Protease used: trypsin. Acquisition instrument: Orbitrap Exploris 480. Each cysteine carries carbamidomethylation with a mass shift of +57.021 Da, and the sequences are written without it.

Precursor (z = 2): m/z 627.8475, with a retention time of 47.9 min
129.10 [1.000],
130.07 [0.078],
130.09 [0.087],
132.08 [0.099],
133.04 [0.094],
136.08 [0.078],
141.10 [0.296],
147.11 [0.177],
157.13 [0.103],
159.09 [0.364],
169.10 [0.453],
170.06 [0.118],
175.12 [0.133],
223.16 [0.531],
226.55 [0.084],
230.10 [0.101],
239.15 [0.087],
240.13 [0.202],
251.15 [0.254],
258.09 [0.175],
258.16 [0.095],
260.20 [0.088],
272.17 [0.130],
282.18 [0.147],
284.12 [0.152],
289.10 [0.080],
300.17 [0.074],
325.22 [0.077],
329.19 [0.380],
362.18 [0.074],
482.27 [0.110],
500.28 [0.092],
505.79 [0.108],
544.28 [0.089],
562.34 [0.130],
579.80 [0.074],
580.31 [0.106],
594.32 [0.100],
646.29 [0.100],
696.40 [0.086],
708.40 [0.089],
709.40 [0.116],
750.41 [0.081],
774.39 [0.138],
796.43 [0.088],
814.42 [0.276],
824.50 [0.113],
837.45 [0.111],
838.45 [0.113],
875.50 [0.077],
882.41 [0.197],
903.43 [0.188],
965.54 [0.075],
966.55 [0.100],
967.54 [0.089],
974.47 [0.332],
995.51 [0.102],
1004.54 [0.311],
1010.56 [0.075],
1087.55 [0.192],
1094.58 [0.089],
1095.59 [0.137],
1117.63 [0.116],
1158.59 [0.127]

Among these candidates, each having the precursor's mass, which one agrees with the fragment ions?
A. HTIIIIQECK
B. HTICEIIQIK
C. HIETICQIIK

(C)
Matched b and y fragment ions: 2 for A, 4 for B and 8 for C.

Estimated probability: 99%
Peak labels: 129.10 is y1-H2O, 130.09 is y1-NH3, 133.04 is imm(C(cam)), 147.11 is y1, 223.16 is a2, 251.15 is b2, 260.20 is y2, 362.18 is b3-H2O, 594.32 is b5, 875.50 is y7, 882.41 is b7, 1004.54 is y8, 1117.63 is y9